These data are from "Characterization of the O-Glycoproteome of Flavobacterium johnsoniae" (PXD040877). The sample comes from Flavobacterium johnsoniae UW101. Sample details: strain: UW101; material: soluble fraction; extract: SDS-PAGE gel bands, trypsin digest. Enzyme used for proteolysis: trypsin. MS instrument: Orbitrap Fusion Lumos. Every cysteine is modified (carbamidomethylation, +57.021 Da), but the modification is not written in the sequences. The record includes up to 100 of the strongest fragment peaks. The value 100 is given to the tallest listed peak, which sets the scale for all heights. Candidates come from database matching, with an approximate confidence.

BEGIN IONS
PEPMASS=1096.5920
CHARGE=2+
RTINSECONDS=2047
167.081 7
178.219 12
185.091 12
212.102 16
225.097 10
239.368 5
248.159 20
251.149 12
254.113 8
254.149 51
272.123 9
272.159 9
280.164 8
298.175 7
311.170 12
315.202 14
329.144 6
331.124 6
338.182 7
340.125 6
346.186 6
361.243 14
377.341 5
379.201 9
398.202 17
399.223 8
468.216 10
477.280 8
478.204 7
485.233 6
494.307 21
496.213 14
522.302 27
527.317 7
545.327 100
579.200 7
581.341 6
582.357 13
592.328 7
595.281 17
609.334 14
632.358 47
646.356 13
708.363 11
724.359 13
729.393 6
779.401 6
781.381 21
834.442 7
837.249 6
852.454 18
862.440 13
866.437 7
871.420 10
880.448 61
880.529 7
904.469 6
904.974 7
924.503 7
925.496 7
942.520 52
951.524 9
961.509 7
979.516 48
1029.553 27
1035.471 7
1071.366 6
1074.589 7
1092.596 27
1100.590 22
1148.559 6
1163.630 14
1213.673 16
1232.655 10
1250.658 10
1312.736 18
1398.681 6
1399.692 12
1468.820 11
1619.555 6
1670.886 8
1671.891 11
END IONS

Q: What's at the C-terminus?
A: The residue is lysine (K).

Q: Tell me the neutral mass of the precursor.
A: In daltons, 2191.169, from (m/z − 1.00728) × 2.

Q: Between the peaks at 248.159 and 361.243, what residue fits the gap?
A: Gap of 113.084 observed, consistent with residue mass 113.084 for leucine or isoleucine (L/I).

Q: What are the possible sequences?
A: {"ASILHSDGVVIASPNVSPSLTK": 0.99}

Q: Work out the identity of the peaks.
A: int. SP-H2O (167.08), int. SP (185.09), int. PN (212.10), int. HS (225.10), y2+ (248.16), int. LH (251.15), b3-H2O+ (254.15), int. DGV (272.12), b3+ (272.16), int. PSL-H2O (280.16), int. PSL (298.18), int. PNV (311.17), int. LHS (338.18), int. HSD (340.13), y3+ (361.24), int. SPNV (398.20), int. PSLT (399.22), a5+ (494.31), b5+ (522.30), y5-H2O+ (527.32), y5+ (545.33), a6+ (581.34), b6+ (609.33), y6+ (632.36), b7+ (724.36), b8+ (781.38), a9+ (852.45), b9-H2O+ (862.44), b9+ (880.45), y18++ (904.47), y18++ iso1 (904.97), y9-H2O+ (924.50), y9-NH3+ (925.50), y9+ (942.52), a10+ (951.52), b10-H2O+ (961.51), b10+ (979.52), y10+ (1029.55), b11-H2O+ (1074.59), b11+ (1092.60), y11+ (1100.59), b12+ (1163.63), y12+ (1213.67), b13-H2O+ (1232.66), b13+ (1250.66), y13+ (1312.74), y15+ (1468.82), y17+ (1670.89), y17+ iso1 (1671.89)

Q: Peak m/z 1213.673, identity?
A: m/z: 1213.673 | Ion: y12+ | Description: the last 12 residues (IASPNVSPSLTK), charge 1+

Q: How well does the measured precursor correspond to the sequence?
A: The calculated value is m/z 1096.5997, and the resulting error is -7.0 ppm.

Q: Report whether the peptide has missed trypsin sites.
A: Zero.